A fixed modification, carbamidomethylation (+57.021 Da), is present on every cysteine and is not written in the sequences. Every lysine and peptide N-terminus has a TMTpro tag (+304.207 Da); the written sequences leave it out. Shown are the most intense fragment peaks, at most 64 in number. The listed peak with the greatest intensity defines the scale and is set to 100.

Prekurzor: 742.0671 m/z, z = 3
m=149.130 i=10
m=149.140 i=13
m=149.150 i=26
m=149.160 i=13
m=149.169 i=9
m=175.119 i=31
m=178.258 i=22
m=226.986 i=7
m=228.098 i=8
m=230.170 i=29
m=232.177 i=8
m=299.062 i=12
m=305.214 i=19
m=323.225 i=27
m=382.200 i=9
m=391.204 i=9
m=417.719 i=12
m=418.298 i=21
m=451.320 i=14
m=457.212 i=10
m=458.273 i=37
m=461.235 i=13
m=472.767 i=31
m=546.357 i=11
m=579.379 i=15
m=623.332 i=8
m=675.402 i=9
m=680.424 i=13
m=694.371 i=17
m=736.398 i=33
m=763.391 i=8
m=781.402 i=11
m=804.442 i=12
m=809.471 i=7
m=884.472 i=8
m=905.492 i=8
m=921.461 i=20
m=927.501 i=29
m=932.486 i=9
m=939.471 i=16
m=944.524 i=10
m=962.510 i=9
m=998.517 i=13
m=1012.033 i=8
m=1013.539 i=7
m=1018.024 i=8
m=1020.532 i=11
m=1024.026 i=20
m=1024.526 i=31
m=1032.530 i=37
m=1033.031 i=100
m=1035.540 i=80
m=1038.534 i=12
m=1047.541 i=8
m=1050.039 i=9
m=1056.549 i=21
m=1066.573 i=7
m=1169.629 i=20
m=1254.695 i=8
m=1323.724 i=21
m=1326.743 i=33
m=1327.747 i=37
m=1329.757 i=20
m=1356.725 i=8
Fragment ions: 175.119 = y1+, 458.273 = y4+, 944.524 = y9+, 472.767 = y9++, 623.332 = b4+, 694.371 = b5+, 781.402 = b6+, 939.471 = b8+, 1038.534 = b9+, 932.486 = b17++, 927.501 = y9-NH3+, 1056.549 = y10-NH3+, 1169.629 = y11-NH3+, 763.391 = b6-H2O+, 921.461 = b8-H2O+, 1020.532 = b9-H2O+, 736.398 = parent-NH3+++, 305.214 = tag ion
Best hit: GSSSASASVIEGSSVRPVSR (confidence 90%)
Formula: C85[13C]7H159N27[15N]2O34
Error: +0.7 ppm
Bond coverage: 9 of 19
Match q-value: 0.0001
Species: Mus musculus
Residues whose order the peaks leave open: G1-S4, A7-S8, I10-E11, G12-R16, V18-S19

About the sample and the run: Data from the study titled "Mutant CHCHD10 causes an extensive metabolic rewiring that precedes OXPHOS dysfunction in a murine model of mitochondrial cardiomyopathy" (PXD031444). The sample was taken from Mus musculus. Conditions of this sample: material: heart. Digestion: trypsin. MS2 spectra: HCD, acquired on Orbitrap Fusion Lumos.